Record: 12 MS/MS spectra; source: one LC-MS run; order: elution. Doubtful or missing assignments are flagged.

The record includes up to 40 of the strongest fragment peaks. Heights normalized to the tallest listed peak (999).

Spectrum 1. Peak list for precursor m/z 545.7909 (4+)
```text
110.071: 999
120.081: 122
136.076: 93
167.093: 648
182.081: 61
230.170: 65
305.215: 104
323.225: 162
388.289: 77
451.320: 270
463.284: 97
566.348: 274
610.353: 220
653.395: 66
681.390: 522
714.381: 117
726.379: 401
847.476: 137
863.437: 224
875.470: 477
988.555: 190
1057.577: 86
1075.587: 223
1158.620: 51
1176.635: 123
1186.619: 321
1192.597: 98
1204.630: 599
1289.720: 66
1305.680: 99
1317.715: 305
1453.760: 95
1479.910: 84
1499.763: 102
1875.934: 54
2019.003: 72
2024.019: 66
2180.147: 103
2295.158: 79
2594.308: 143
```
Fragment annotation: 110.071 -> H immonium | 120.081 -> F immonium | 305.215 -> intact tag | 451.320 -> y1 | 463.284 -> b2 | 566.348 -> y2 | 610.353 -> b3 | 653.395 -> a4 | 681.390 -> b4 | 726.379 -> y3 | 847.476 -> a5 | 863.437 -> y4 | 875.470 -> b5 | 988.555 -> b6 | 1057.577 -> b7-H2O | 1075.587 -> b7 | 1176.635 -> a8 | 1186.619 -> b8-H2O | 1192.597 -> y7 | 1204.630 -> b8 | 1289.720 -> a9 | 1305.680 -> y8 | 1317.715 -> b9 | 1499.763 -> y9 | 2180.147 -> parent
Peptide call: (tmtpro)-GTFAH(cam)LSELHC(cam)DK(tmtpro)
Confidence: strong, 90%
Mass error: +0.2 ppm

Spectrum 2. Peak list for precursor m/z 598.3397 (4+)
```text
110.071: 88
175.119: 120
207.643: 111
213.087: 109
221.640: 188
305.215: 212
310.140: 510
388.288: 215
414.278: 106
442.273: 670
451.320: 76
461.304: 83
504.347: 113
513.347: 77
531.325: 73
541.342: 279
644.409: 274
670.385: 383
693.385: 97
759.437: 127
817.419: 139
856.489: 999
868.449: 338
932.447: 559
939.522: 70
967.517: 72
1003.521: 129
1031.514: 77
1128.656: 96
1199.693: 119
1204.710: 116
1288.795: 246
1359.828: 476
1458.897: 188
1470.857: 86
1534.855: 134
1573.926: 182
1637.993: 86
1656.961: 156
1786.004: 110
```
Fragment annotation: 110.071 -> H immonium | 175.119 -> y1 | 213.087 -> int. PD | 221.640 -> b1++ | 305.215 -> intact tag | 414.278 -> a1 | 442.273 -> b1 | 504.347 -> int. AK(tmtpro) | 513.347 -> a2 | 531.325 -> y5 | 541.342 -> b2 | 644.409 -> y6 | 670.385 -> b3 | 759.437 -> y7 | 817.419 -> b4 | 856.489 -> y8 | 868.449 -> b5-CH4SO | 932.447 -> b5 | 967.517 -> b6-CH4SO | 1003.521 -> a6 | 1031.514 -> b6 | 1288.795 -> y9 | 1359.828 -> y10 | 1458.897 -> y11 | 1470.857 -> b8-CH4SO | 1534.855 -> b8 | 1573.926 -> y12 | 1656.961 -> y13-CH4SO | 1786.004 -> y14-CH4SO
Peptide call: (tmtpro)-HVEM(ox)DVAK(tmtpro)PDLTAALR
Confidence: very strong, 99%
Mass error: +0.5 ppm
Organism: Rattus norvegicus

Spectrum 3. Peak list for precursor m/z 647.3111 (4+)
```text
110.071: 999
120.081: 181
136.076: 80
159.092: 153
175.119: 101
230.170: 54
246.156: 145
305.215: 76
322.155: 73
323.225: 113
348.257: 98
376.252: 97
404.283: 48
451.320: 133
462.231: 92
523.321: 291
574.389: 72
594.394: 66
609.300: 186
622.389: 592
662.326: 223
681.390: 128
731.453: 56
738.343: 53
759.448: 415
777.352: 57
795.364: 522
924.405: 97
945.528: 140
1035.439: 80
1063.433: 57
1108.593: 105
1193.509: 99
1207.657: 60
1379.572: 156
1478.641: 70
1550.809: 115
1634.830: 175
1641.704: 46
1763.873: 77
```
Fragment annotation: 110.071 -> H immonium | 120.081 -> F immonium | 136.076 -> Y immonium | 159.092 -> W immonium | 175.119 -> y1 | 246.156 -> y2 | 305.215 -> intact tag | 348.257 -> a1 | 376.252 -> b1 | 462.231 -> y4 | 523.321 -> b2 | 594.394 -> a3 | 622.389 -> b3 | 731.453 -> a4 | 759.448 -> b4 | 945.528 -> b5 | 1108.593 -> b6 | 1193.509 -> y11 | 1207.657 -> b7 | 1379.572 -> y13 | 1478.641 -> y14 | 1641.704 -> y15
Peptide call: (tmtpro)-AFVHWYVGEGMEEGEVSEAR
Confidence: moderate, 75%
Alternatives: something else, very weak, 25%

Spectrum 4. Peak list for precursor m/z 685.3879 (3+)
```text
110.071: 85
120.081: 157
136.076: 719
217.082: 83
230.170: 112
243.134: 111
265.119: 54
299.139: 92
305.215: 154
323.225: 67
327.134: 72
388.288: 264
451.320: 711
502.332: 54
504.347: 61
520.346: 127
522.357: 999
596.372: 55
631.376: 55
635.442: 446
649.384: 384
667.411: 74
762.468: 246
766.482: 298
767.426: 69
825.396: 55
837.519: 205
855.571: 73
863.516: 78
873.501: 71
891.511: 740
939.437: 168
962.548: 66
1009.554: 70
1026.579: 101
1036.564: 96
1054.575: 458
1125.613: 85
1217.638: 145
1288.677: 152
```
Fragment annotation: 136.076 -> Y immonium | 217.082 -> int. SE | 243.134 -> int. EI | 299.139 -> int. YY-CO | 305.215 -> intact tag | 327.134 -> int. YY | 451.320 -> y1 | 502.332 -> b2-H2O | 504.347 -> y2-H2O | 520.346 -> b2 | 522.357 -> y2 | 631.376 -> b3-H2O | 635.442 -> y3 | 649.384 -> b3 | 762.468 -> b4 | 766.482 -> y4 | 837.519 -> y5 | 863.516 -> a5 | 873.501 -> b5-H2O | 891.511 -> b5 | 1026.579 -> a6 | 1036.564 -> b6-H2O | 1054.575 -> b6 | 1217.638 -> b7 | 1288.677 -> b8
Peptide call: K(tmtpro)SEIEYYAMLAK(tmtpro)
Confidence: strong, 95%
Mass error: +0.2 ppm

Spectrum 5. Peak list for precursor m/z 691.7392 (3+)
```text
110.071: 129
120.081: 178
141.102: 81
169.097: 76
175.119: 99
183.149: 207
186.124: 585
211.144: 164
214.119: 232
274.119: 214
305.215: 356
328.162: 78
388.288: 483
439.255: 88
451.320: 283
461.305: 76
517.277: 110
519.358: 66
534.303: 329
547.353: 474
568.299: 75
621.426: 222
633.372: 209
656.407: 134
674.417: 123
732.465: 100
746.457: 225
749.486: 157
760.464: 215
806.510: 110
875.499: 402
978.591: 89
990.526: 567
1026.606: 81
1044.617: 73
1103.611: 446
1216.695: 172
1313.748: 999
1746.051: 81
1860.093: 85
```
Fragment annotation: 175.119 -> y1 | 183.149 -> int. PL-CO | 186.124 -> a2 | 211.144 -> int. PL | 214.119 -> b2 | 305.215 -> intact tag | 328.162 -> b3 | 439.255 -> int. PLLD | 517.277 -> y4-NH3 | 519.358 -> int. NK(tmtpro)-CO | 534.303 -> y4 | 547.353 -> int. NK(tmtpro) | 568.299 -> int. PLLDE | 633.372 -> y5 | 732.465 -> a4 | 746.457 -> y6 | 760.464 -> b4 | 875.499 -> y7 | 990.526 -> y8 | 1103.611 -> y9 | 1216.695 -> y10 | 1313.748 -> y11 | 1746.051 -> y12 | 1860.093 -> y13
Peptide call: NVNK(tmtpro)PLLDEIVPVYR
Confidence: very strong, 99%
Mass error: +0.1 ppm
Organism: Rattus norvegicus

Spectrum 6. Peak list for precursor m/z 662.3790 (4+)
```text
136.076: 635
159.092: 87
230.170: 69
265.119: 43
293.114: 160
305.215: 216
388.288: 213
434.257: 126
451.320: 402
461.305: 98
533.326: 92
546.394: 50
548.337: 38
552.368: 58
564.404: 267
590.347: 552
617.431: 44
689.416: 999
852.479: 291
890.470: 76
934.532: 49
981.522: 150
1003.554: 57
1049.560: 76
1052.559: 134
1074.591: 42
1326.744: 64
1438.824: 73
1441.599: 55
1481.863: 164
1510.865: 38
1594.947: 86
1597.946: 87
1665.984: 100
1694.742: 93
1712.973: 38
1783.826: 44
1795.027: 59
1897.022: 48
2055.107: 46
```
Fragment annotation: 136.076 -> Y immonium | 159.092 -> W immonium | 265.119 -> int. YE-CO | 293.114 -> int. YE | 305.215 -> intact tag | 434.257 -> b1 | 451.320 -> y1 | 533.326 -> b2 | 546.394 -> y2-H2O | 548.337 -> int. K(tmtpro)D | 564.404 -> y2 | 590.347 -> b3 | 617.431 -> int. ALK(tmtpro) | 689.416 -> b4 | 852.479 -> b5 | 934.532 -> y5 | 981.522 -> b6 | 1049.560 -> y6 | 1052.559 -> b7 | 1481.863 -> y7 | 1594.947 -> y8 | 1597.946 -> b9 | 1665.984 -> y9 | 1712.973 -> b10 | 1795.027 -> y10 | 1897.022 -> b12
Peptide call: (tmtpro)-EVGVYEALK(tmtpro)DDS(-h2o)WLK(tmtpro)
Confidence: weak, 50%
Alternatives: (tmtpro)-EVGVYEALK(tmtpro)DD(-h2o)SWLK(tmtpro), very weak, 35%; (tmtpro)-EVGVYEALK(tmtpro)D(-h2o)DSWLK(tmtpro), very weak, 5%
The site of the modification is ambiguous.
Organism: Rattus norvegicus

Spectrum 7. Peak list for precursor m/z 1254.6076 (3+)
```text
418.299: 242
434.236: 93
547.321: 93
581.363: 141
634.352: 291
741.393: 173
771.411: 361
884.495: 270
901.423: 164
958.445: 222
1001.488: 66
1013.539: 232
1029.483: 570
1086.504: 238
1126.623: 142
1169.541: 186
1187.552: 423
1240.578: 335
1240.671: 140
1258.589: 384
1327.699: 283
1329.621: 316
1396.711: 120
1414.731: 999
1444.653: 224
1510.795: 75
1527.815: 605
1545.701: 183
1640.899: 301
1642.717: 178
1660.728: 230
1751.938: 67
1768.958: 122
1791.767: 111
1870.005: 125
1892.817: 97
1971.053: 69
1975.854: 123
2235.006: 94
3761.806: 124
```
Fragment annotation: 418.299 -> b1 | 434.236 -> y4 | 547.321 -> y5 | 581.363 -> b2 | 634.352 -> y6 | 741.393 -> b3 | 771.411 -> y7 | 884.495 -> y8 | 901.423 -> b4 | 958.445 -> b5 | 1001.488 -> a6 | 1013.539 -> y9 | 1029.483 -> b6 | 1086.504 -> b7 | 1126.623 -> y10 | 1169.541 -> b8-H2O | 1187.552 -> b8 | 1240.578 -> b9-H2O | 1240.671 -> y11 | 1258.589 -> b9 | 1327.699 -> y12 | 1329.621 -> b10 | 1396.711 -> y13-H2O | 1414.731 -> y13 | 1444.653 -> b11 | 1510.795 -> y14-NH3 | 1527.815 -> y14 | 1545.701 -> b12 | 1640.899 -> y15 | 1642.717 -> b13-H2O | 1660.728 -> b13 | 1751.938 -> y16-NH3 | 1768.958 -> y16 | 1791.767 -> b14 | 1870.005 -> y17 | 1892.817 -> b15 | 1971.053 -> y18 | 1975.854 -> b16-H2O | 2235.006 -> b18 | 3761.806 -> parent
Peptide call: (tmtpro)-IYC(cam)C(cam)GAGTAADTDMTTQLISSNLELHSLTTGR
Confidence: very strong, 99%
Mass error: -0.6 ppm
Organism: Rattus norvegicus

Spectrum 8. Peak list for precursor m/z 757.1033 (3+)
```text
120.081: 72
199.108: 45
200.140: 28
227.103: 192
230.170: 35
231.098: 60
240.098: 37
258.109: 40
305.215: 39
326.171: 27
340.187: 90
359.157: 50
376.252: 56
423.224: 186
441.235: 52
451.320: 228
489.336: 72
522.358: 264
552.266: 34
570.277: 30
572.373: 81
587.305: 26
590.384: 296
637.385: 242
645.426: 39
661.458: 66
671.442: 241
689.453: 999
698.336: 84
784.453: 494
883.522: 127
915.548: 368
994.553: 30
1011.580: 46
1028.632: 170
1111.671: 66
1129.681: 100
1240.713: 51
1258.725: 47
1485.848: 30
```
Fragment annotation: 120.081 -> F immonium | 199.108 -> int. PE-CO | 227.103 -> int. PE | 231.098 -> int. TQ(deam) | 258.109 -> int. Q(deam)Q | 305.215 -> intact tag | 326.171 -> int. VPE | 340.187 -> int. PEL | 359.157 -> int. TQ(deam)Q | 376.252 -> b1 | 441.235 -> int. PELT | 451.320 -> y1 | 489.336 -> b2 | 522.358 -> y2 | 570.277 -> int. PELTQ(deam) | 572.373 -> b3-H2O | 590.384 -> b3 | 637.385 -> y3 | 661.458 -> a4 | 671.442 -> b4-H2O | 689.453 -> b4 | 698.336 -> int. PELTQ(deam)Q | 784.453 -> y4 | 883.522 -> y5 | 915.548 -> b6 | 994.553 -> y6-NH3 | 1011.580 -> y6 | 1028.632 -> b7 | 1111.671 -> b8-H2O | 1129.681 -> b8 | 1240.713 -> b9-H2O | 1258.725 -> b9 | 1485.848 -> b11
Peptide call: (tmtpro)-ALTVPELTQ(deam)QVFDAK(tmtpro)
Confidence: very strong, 99%
Mass error: +0.8 ppm
Organism: Rattus norvegicus

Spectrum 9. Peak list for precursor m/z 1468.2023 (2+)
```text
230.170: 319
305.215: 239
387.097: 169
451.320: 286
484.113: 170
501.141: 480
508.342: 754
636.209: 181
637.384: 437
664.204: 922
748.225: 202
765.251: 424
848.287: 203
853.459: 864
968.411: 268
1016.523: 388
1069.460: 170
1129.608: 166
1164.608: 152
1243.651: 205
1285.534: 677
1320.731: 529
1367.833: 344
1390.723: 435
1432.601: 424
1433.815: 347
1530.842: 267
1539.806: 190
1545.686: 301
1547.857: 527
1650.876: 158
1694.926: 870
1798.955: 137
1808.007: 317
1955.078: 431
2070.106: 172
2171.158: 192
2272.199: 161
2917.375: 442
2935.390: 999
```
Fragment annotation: 305.215 -> intact tag | 451.320 -> y1 | 508.342 -> y2 | 637.384 -> y3 | 853.459 -> y5 | 968.411 -> b5 | 1016.523 -> y6 | 1069.460 -> b6 | 1129.608 -> y7 | 1243.651 -> y8 | 1285.534 -> b8 | 1390.723 -> y9 | 1432.601 -> b9 | 1545.686 -> b10 | 1650.876 -> y11 | 2935.390 -> parent
Peptide call: (tmtpro)-C(cam)N(-nh3)ENYTTDFIFNLYSEEGK(tmtpro)
Confidence: very weak, 35%
Alternatives: (tmtpro)-C(cam)NEN(-nh3)YTTDFIFNLYSEEGK(tmtpro), very weak, 35%; something else, very weak, 30%
The site of the modification is ambiguous.

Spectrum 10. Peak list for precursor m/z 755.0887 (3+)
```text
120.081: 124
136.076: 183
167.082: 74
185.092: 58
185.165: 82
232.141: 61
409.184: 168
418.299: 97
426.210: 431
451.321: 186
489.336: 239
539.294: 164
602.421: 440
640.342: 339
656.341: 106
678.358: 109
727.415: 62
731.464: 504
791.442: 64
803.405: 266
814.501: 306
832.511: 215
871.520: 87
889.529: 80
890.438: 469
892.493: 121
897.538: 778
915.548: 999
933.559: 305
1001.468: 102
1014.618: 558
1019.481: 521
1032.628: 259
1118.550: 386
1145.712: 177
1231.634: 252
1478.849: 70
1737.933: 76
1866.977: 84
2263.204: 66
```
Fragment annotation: 136.076 -> Y immonium | 232.141 -> y2 | 409.184 -> y4-NH3 | 418.299 -> b1 | 426.210 -> y4 | 489.336 -> b2 | 539.294 -> y5 | 602.421 -> b3 | 640.342 -> y6 | 731.464 -> b4 | 803.405 -> y7 | 814.501 -> b5-H2O | 832.511 -> b5 | 890.438 -> y8 | 915.548 -> b6-H2O | 933.559 -> b6 | 1001.468 -> y9-H2O | 1014.618 -> b7-H2O | 1019.481 -> y9 | 1032.628 -> b7 | 1118.550 -> y10 | 1145.712 -> b8 | 1231.634 -> y11
Peptide call: (tmtpro)-LALETTVLVESYTLPD(-h2o)GR
Confidence: strong, 90%
Mass error: +0.5 ppm
Organism: Rattus norvegicus

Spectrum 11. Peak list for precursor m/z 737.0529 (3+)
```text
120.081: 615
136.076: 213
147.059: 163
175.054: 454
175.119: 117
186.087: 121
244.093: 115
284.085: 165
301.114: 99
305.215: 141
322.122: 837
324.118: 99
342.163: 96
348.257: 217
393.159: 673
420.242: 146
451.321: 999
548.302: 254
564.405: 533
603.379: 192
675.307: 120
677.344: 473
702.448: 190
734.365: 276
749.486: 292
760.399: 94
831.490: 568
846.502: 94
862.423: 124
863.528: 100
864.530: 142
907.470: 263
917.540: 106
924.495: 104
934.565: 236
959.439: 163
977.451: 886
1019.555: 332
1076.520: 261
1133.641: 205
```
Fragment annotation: 120.081 -> F immonium | 175.119 -> y1 | 301.114 -> int. GQD | 305.215 -> intact tag | 420.242 -> b1 | 548.302 -> b2 | 677.344 -> b3 | 734.365 -> b4 | 760.399 -> y6 | 862.423 -> b5 | 907.470 -> y7 | 959.439 -> b6-H2O | 977.451 -> b6 | 1076.520 -> b7 | 1133.641 -> y9
Peptide call: (tmtpro)-DQEGQDVLLFIDN(-nh3)IFR
Confidence: moderate, 65%
Alternatives: something else, very weak, 35%

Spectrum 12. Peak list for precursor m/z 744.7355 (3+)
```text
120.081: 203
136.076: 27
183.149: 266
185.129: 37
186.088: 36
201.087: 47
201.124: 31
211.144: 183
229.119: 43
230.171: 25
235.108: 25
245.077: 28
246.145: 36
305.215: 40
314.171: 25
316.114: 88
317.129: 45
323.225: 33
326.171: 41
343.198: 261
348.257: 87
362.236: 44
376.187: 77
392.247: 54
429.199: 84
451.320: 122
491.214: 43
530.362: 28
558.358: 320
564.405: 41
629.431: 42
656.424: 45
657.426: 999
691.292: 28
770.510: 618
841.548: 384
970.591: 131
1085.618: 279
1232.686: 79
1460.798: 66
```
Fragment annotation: 120.081 -> F immonium | 183.149 -> int. PI-CO | 185.129 -> int. LA | 186.088 -> int. GQ | 201.087 -> int. AE | 211.144 -> int. PI | 229.119 -> y2-NH3 | 245.077 -> int. ED | 246.145 -> y2 | 305.215 -> intact tag | 314.171 -> int. LAE | 316.114 -> int. AED | 317.129 -> int. MGQ | 326.171 -> y3-NH3 | 343.198 -> y3 | 362.236 -> b1 | 376.187 -> int. DFL | 429.199 -> int. LAED | 491.214 -> int. DFLD | 530.362 -> a3 | 558.358 -> b3 | 629.431 -> a4 | 657.426 -> b4 | 770.510 -> b5 | 841.548 -> b6 | 970.591 -> b7 | 1085.618 -> b8 | 1232.686 -> b9 | 1460.798 -> b11
Peptide call: (tmtpro)-GPVVLAEDFLDIMGQPIN
Confidence: very strong, 99%
Mass error: +0.6 ppm
Organism: Rattus norvegicus

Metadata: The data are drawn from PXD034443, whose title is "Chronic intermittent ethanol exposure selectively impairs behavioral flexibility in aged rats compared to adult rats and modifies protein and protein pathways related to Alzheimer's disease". Taxon: Rattus norvegicus. Conditions of this sample: material: hippocampus; time: young adult (8 weeks old at start); tmt mix: ethanol gavage and water gavage rats; fraction: 3. Protein cleavage by trypsin. Instrument = Q Exactive HF.